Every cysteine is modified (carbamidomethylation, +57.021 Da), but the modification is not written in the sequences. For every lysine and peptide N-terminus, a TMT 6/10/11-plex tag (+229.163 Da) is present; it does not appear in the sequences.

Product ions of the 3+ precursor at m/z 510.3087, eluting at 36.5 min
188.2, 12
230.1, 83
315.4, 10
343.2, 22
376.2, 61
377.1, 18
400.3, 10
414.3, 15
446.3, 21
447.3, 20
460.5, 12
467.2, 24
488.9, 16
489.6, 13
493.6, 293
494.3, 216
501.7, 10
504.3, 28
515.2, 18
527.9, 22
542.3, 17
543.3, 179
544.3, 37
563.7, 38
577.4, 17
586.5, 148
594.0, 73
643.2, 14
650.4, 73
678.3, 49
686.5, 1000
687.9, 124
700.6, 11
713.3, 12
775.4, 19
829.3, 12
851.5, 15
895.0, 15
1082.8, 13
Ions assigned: nothing assigned
Plausible peptides: unknown

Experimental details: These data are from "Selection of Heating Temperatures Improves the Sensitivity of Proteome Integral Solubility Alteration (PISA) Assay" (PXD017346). This one is from Homo sapiens. The digest was prepared with trypsin. Note that the data were acquired on Orbitrap Fusion with CID fragmentation. Low-resolution MS/MS; allow 0.5 m/z on fragment masses.